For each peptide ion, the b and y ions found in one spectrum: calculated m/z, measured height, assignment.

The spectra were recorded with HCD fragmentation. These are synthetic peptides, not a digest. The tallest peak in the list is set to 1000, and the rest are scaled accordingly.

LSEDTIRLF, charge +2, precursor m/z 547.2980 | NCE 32
166.086=60 [y1]
201.123=260 [b2]
435.271=180 [y3]
548.355=160 [y4]
649.403=470 [y5]
764.430=620 [y6]
815.426=70 [b7]
893.473=790 [y7]
980.505=1000 [y8]

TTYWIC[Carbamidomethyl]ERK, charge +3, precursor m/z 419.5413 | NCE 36
147.113=50 [y1]
152.111=20 [y2^2]
203.103=140 [b2]
296.647=50 [y4^2]
303.214=160 [y2]
353.189=70 [y5^2]
432.257=150 [y3]
527.761=20 [y7^2]
578.284=120 [y8^2]
592.287=1000 [y4]
705.371=990 [y5]
891.451=420 [y6]

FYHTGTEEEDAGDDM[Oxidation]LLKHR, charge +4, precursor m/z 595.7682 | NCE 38
175.119=940 [y1]
312.178=980 [y2]
407.242=200 [y6^2]
440.273=1000 [y3]
448.198=610 [b3]
464.755=230 [y7^2]
522.269=140 [y8^2]
549.246=180 [b4]
550.779=700 [y9^2]
553.357=850 [y4]
586.298=330 [y10^2]
606.267=140 [b5]
643.812=240 [y11^2]
666.441=490 [y5]
690.298=70 [b18^3]
707.315=160 [b6]
813.476=70 [y6]
836.357=240 [b7]
928.503=70 [y7]
965.400=310 [b8]

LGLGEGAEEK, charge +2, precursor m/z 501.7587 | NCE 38
147.113=220 [y1]
171.113=530 [b2]
276.155=330 [y2]
284.197=20 [b3]
341.218=20 [b4]
405.198=270 [y3]
476.235=150 [y4]
533.257=570 [y5]
662.299=190 [y6]
719.321=1000 [y7]
832.405=180 [y8]
889.426=460 [y9]

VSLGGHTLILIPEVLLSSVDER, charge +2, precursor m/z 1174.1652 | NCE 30
175.119=90 [y1]
304.162=310 [y2]
419.188=20 [y3]
551.294=180 [b6]
605.289=30 [y5]
652.341=220 [b7]
692.321=50 [y6]
765.425=280 [b8]
805.405=30 [y7]
878.509=400 [b9]
918.489=60 [y8]
991.594=360 [b10]
1017.557=50 [y9]
1081.115=10 [y20^2]
1104.678=290 [b11]
1146.600=30 [y10]
1243.653=1000 [y11]
1356.737=260 [y12]
1469.821=340 [y13]
1582.905=190 [y14]
1695.989=90 [y15]
1797.037=60 [y16]

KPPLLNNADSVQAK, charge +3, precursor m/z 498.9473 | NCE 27
147.113=40 [y1]
218.150=80 [y2]
226.155=60 [b2]
266.658=20 [y5^2]
323.208=20 [b3]
324.172=20 [y6^2]
332.213=50 [b6^2]
346.208=130 [y3]
359.690=10 [y7^2]
389.235=180 [b7^2]
424.753=80 [b8^2]
436.292=220 [b4]
445.277=120 [y4]
482.267=30 [b9^2]
532.309=410 [y5]
549.376=200 [b5]
635.344=20 [y12^2]
647.336=1000 [y6]
663.419=170 [b6]
683.870=20 [y13^2]
718.373=190 [y7]
777.462=290 [b7]
832.416=70 [y8]
848.499=30 [b8]
946.459=30 [y9]
963.526=10 [b9]